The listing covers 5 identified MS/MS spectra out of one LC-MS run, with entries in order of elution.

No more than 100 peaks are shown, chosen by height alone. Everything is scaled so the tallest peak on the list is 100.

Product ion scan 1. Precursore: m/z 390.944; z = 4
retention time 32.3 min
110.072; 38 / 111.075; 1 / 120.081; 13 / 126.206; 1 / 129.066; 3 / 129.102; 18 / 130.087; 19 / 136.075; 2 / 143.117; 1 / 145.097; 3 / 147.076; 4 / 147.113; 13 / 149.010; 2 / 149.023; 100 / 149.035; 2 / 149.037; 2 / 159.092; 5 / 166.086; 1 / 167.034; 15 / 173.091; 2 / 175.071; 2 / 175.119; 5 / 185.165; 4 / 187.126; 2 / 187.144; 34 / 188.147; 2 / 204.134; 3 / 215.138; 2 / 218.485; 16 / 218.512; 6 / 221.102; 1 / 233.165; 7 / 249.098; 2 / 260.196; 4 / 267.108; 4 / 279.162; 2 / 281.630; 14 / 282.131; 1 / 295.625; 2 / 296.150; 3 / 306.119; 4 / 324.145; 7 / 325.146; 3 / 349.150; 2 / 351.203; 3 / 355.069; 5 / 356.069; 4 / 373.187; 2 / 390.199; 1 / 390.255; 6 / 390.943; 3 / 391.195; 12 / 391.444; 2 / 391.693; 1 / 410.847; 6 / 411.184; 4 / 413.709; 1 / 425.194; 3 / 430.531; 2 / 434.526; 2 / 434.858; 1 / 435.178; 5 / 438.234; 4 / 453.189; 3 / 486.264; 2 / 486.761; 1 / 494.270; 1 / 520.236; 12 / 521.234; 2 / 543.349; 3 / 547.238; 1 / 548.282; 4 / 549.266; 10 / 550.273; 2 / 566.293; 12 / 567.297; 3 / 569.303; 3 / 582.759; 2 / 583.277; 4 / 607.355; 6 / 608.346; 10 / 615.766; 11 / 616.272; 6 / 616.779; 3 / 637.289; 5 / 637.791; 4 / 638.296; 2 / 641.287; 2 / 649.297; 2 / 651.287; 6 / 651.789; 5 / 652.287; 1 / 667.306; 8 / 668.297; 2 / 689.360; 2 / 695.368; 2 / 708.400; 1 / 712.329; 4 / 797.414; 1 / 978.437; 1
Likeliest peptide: HWEHEERPEAIK 98%
Bonds covered: 6 of 11
Ion assignments: 110.072 [imm(H)], 130.087 [y1-NH3], 129.102 [y1-H2O], 147.113 [y1], 615.766 [b9++], 324.145 [b2], 651.287 [b10++], 410.847 [b9+++], 616.272 [b9++ 13C], 651.789 [b10++ 13C], 435.178 [b3-H2O], 159.092 [imm(W)], 260.196 [y2], 411.184 [b9+++ 13C], 296.150 [a2], 425.194 [a3], 616.779 [b9++ 13C2], 390.943 [prec++++], 453.189 [b3], 325.146 [b2 13C], 295.625 [b4++], 434.526 [b10+++], 486.264 [y8++], 652.287 [b10++ 13C2], 486.761 [y8++ 13C], 111.075 [imm(H) 13C], 434.858 [b10+++ 13C]

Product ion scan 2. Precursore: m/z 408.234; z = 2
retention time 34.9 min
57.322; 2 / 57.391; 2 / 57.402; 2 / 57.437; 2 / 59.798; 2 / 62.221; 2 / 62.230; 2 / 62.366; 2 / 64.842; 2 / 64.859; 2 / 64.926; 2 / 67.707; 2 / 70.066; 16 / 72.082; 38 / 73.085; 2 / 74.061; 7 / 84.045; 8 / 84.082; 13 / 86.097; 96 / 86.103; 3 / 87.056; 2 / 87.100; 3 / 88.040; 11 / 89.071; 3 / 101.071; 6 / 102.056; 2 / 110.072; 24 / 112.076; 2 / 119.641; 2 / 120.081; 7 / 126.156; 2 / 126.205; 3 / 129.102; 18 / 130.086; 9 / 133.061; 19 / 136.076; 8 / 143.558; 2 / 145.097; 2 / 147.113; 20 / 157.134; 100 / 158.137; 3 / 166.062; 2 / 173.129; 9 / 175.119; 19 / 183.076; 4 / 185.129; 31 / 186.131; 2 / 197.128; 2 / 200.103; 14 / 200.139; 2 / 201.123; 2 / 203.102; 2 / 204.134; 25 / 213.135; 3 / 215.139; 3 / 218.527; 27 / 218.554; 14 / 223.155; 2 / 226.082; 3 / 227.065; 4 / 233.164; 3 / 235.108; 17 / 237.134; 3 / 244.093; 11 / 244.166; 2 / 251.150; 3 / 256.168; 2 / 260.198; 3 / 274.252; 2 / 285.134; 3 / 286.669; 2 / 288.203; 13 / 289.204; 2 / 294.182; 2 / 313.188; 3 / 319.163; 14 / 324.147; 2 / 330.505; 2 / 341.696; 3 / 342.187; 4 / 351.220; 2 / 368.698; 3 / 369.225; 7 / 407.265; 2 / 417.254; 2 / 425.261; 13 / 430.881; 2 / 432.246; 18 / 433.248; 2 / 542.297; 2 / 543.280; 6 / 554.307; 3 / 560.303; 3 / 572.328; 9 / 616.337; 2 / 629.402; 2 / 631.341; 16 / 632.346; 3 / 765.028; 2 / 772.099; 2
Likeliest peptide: ALAQLDGK 99%
Bonds covered: 6 of 7
Protein's organism: Drosophila melanogaster
Ion assignments: 157.134 [a2], 86.097 [imm(L/I)], 185.129 [b2], 204.134 [y2], 147.113 [y1], 129.102 [y1-H2O], 432.246 [y4], 631.341 [y6], 200.103 [internal-AQ], 319.163 [y3], 84.082 [imm(K-NH3)], 88.040 [imm(D)], 130.086 [y1-NH3], 84.045 [imm(Q-NH3)], 543.280 [y5-NH3], 101.071 [imm(Q)], 158.137 [a2 13C], 87.100 [imm(L/I) 13C], 632.346 [y6 13C], 560.303 [y5], 313.188 [internal-LAQ], 256.168 [b3], 542.297 [y5-H2O], 433.248 [y4 13C], 186.131 [b2 13C]

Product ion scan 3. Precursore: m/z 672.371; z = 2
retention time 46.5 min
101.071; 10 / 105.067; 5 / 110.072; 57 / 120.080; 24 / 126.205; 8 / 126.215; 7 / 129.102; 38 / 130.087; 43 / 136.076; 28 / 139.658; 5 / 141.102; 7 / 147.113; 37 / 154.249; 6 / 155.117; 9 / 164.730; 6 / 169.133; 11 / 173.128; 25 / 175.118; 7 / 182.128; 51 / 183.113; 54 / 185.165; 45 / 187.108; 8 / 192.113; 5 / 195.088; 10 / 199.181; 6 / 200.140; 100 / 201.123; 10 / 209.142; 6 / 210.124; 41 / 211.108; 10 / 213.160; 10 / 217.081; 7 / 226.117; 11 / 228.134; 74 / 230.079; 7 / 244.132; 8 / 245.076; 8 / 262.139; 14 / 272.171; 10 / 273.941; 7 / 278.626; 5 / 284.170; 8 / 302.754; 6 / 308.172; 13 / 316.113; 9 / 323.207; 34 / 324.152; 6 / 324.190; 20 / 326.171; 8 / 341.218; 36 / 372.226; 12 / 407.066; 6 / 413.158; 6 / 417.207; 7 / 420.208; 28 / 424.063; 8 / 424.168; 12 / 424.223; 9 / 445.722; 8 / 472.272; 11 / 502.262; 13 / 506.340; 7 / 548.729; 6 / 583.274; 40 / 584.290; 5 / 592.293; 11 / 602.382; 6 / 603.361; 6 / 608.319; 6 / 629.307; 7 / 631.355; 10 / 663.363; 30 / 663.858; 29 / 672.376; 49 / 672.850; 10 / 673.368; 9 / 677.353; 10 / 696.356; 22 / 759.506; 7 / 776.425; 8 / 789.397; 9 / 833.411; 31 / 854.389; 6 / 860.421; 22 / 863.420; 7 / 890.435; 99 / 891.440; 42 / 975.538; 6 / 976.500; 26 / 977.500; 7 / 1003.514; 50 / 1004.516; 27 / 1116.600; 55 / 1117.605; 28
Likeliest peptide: QVIIGHLYSADK 99%
Bonds covered: 9 of 11
Protein's organism: Drosophila melanogaster
Ion assignments: 200.140 [a2], 890.435 [y8], 228.134 [b2], 110.072 [imm(H)], 1116.600 [y10], 1003.514 [y9], 185.165 [internal-VI-CO], 130.087 [y1-NH3], 891.440 [y8 13C], 210.124 [b2-H2O], 583.274 [y5], 129.102 [y1-H2O], 147.113 [y1], 341.218 [b3], 323.207 [b3-H2O], 833.411 [y7], 663.363 [prec-H2O++], 663.858 [prec-H2O++ 13C], 1117.605 [y10 13C], 420.208 [y4], 136.076 [imm(Y)], 1004.516 [y9 13C], 696.356 [y6], 324.190 [b3-NH3], 262.139 [y2], 308.172 [internal-IGH], 502.262 [y9++], 101.071 [a1], 195.088 [internal-GH], 213.160 [internal-VI], 631.355 [b6-NH3], 211.108 [b2-NH3], 445.722 [y8++], 244.132 [y2-H2O], 417.207 [y7++]

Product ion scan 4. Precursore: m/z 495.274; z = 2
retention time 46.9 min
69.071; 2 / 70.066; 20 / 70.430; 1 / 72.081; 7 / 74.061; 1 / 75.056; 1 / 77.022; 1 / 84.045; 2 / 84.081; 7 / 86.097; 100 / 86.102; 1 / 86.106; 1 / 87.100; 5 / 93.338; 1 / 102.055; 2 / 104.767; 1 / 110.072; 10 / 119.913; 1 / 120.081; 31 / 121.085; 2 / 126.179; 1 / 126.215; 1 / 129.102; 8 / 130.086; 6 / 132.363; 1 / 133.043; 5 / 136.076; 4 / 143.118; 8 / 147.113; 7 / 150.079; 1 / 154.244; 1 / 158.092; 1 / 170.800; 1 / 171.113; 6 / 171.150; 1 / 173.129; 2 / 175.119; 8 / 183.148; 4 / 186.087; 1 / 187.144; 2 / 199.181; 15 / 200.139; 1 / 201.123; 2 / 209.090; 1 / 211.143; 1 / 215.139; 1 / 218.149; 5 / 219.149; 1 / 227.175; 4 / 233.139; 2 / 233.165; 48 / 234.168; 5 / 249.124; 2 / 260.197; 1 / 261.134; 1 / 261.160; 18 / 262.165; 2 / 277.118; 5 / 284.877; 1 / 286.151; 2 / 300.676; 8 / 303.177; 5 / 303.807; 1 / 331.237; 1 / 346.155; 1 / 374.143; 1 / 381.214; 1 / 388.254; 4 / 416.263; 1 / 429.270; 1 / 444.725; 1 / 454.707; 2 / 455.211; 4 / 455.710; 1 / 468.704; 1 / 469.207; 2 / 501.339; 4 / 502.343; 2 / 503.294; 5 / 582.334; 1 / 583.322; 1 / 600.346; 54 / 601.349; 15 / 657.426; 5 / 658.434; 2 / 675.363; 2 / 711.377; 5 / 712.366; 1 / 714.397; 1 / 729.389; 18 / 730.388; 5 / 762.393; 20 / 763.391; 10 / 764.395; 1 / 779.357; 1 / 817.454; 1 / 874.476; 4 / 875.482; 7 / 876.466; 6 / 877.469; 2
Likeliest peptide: LFEPSIQR 99%
Bonds covered: 7 of 7
Ion assignments: 86.097 [imm(L/I)], 600.346 [y5], 233.165 [a2], 120.081 [imm(F)], 70.066 [imm(P)], 729.389 [y6], 261.160 [b2], 601.349 [y5 13C], 175.119 [y1], 300.676 [y5++], 876.466 [y7], 730.388 [y6 13C], 711.377 [y6-H2O], 87.100 [imm(L/I) 13C], 234.168 [a2 13C], 303.177 [y2], 503.294 [y4], 277.118 [internal-FE], 173.129 [internal-SI-CO], 84.045 [imm(E-H2O)], 201.123 [internal-SI], 249.124 [internal-FE-CO], 102.055 [imm(E)], 877.469 [y7 13C], 121.085 [imm(F) 13C], 286.151 [y2-NH3], 262.165 [b2 13C], 583.322 [y5-NH3], 712.366 [y6-NH3], 416.263 [y3], 582.334 [y5-H2O], 158.092 [y1-NH3]

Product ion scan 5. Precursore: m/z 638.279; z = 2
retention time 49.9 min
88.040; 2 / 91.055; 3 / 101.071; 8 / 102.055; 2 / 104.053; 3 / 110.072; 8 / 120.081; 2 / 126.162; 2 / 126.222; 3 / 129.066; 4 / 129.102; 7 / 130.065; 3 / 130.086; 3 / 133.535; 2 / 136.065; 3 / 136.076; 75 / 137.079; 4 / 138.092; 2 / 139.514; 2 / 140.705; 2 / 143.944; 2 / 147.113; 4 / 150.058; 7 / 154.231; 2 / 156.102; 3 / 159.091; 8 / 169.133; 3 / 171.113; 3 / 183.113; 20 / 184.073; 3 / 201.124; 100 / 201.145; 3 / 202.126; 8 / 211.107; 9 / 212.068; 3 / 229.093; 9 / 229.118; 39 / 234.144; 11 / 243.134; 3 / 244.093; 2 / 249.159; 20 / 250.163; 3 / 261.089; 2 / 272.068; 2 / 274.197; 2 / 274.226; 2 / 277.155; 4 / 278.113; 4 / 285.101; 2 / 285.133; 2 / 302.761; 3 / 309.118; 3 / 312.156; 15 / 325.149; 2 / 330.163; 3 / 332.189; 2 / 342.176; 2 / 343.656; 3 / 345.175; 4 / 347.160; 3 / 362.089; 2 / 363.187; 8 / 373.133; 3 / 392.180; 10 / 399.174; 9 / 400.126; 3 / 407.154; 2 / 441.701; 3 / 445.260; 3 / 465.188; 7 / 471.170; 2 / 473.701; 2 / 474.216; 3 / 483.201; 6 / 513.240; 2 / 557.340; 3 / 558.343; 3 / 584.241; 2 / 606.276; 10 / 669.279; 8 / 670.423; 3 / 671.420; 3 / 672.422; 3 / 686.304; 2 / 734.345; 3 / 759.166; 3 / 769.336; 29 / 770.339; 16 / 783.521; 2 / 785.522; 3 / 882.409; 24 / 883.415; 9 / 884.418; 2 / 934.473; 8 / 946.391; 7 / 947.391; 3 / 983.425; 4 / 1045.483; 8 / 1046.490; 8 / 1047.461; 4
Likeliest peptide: EVTPTM[Oxidation]HWQM 90%
Bonds covered: 4 of 9
Protein's organism: Drosophila melanogaster
Ion assignments: 201.124 [a2], 229.118 [b2], 312.156 [b3-H2O], 211.107 [b2-H2O], 101.071 [imm(Q)], 202.126 [a2 13C], 159.091 [imm(W)], 669.279 [internal-PTM[Oxidation]HW], 110.072 [imm(H)], 946.391 [y7], 150.058 [y1], 465.188 [y7-NH3++], 483.201 [internal-PTM[Oxidation]H], 278.113 [y2], 947.391 [y7 13C], 441.701 [y7-CH4SO++], 330.163 [b3], 104.053 [imm(M)], 473.701 [y7++], 261.089 [y2-NH3], 102.055 [a1]
Probably co-isolated: DLYLYNEESK [z=2] - 147.113 [y1], 234.144 [y2], 363.187 [y3], 392.180 [b3], 606.276 [y5], 769.336 [y6], 1045.483 [y8]

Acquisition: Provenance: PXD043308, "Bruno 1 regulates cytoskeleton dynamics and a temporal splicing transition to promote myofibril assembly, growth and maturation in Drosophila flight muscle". Sample from Drosophila melanogaster. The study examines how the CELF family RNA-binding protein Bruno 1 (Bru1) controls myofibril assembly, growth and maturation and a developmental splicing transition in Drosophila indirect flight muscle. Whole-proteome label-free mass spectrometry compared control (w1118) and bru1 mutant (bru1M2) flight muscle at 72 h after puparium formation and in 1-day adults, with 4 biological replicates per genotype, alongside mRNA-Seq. The sample: material: flight muscle. Proteins were proteolysed with trypsin. Peptides were fragmented with HCD and the spectra were recorded on Q Exactive HF.